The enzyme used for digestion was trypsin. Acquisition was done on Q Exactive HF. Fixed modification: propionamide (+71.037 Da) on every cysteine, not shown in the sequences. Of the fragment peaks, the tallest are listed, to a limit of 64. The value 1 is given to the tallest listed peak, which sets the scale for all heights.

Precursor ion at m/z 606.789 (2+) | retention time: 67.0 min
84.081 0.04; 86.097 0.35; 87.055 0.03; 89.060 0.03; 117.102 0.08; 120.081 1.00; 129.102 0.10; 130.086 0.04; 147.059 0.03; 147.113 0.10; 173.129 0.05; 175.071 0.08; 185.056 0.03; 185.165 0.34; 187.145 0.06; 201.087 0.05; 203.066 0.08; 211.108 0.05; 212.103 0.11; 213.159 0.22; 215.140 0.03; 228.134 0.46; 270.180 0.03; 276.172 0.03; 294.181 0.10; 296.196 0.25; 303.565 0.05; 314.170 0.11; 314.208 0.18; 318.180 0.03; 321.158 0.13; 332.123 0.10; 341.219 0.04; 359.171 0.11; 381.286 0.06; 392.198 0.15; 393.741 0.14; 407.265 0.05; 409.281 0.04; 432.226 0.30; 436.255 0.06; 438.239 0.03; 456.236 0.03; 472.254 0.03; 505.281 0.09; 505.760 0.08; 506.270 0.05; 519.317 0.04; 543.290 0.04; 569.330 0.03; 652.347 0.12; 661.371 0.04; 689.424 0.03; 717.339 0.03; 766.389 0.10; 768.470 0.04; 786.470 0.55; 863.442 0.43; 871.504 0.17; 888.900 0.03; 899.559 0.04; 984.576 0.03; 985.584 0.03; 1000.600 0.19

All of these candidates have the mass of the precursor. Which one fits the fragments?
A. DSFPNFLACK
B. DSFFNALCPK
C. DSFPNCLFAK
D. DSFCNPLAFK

Answer A: DSFPNFLACK.

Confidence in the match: high
Peak assignments:
- 84.081: K-NH3 immonium
- 86.097: L/I immonium
- 87.055: N immonium
- 120.081: F immonium
- 129.102: y1-H2O
- 130.086: y1-NH3
- 147.113: y1
- 175.071: a2
- 185.056: b2-H2O
- 203.066: b2
- 212.103: internal PN
- 321.158: y2
- 332.123: b3-H2O
- 359.171: internal FPN
- 392.198: y3
- 432.226: y7++
- 472.254: internal PNFL
- 505.281: y4
- 505.760: y8++
- 543.290: internal PNFLA
- 652.347: y5
- 717.339: internal PNFLAC
- 766.389: y6
- 863.442: y7
Probable second peptide in the scan: LVTLPGITSLAK (2+, m/z 606.88): b2 213.159, b3 314.208, y5 519.317, y7 689.424, y8 786.470, y9 899.559, y10 1000.600